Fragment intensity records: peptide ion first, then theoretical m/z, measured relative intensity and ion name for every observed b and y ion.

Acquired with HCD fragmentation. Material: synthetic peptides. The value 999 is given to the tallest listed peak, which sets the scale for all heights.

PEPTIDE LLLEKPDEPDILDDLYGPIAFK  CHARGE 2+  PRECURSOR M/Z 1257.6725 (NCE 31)
147.113	75	y(1)
227.175	999	b(2)
294.181	221	y(2)
340.259	615	b(3)
365.218	325	y(3)
469.302	691	b(4)
575.355	377	y(5)
597.397	218	b(5)
632.377	751	y(6)
694.450	60	b(6)
795.440	352	y(7)
803.914	117	b(14)++
809.477	231	b(7)
860.456	52	b(15)++
908.524	332	y(8)
938.519	409	b(8)
959.478	181	y(17)++
1023.525	939	y(18)++
1023.551	939	y(9)
1088.046	148	y(19)++
1138.578	191	y(10)
1144.589	199	y(20)++
1150.599	143	b(10)
1201.130	55	y(21)++
1251.662	195	y(11)
1263.683	95	b(11)
1364.746	249	y(12)
1376.767	52	b(12)
1479.773	30	y(13)
1491.794	88	b(13)
1576.826	665	y(14)
1606.821	121	b(14)
1705.868	152	y(15)
1719.905	67	b(15)
1820.895	57	y(16)
1882.968	67	b(16)
1917.948	931	y(17)
1939.990	37	b(17)

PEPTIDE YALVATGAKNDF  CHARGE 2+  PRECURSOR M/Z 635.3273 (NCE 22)
166.086	110	y(1)
235.108	574	b(2)
281.113	87	y(2)
348.192	769	b(3)
395.156	42	y(3)
412.201	7	y(8)++
447.260	392	b(4)
461.735	12	y(9)++
495.274	10	b(10)++
518.297	299	b(5)
523.251	101	y(4)
552.788	282	b(11)++
553.796	14	y(11)++
594.288	91	y(5)
619.345	115	b(6)
651.310	417	y(6)
676.366	32	b(7)
747.404	49	b(8)
752.357	574	y(7)
823.394	999	y(8)
875.499	28	b(9)
922.463	397	y(9)
989.541	50	b(10)
1035.547	208	y(10)
1104.568	99	b(11)
1106.584	39	y(11)

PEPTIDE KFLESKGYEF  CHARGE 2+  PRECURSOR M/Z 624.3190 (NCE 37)
166.086	999	y(1)
276.171	494	b(2)
295.129	178	y(2)
389.255	290	b(3)
430.195	21	y(7)++
458.192	51	y(3)
515.214	38	y(4)
518.297	211	b(4)
541.779	55	b(9)++
605.329	334	b(5)
643.309	769	y(5)
730.341	796	y(6)
733.424	176	b(6)
790.446	143	b(7)
859.383	347	y(7)
953.509	100	b(8)
972.467	585	y(8)
1082.552	44	b(9)
1119.536	214	y(9)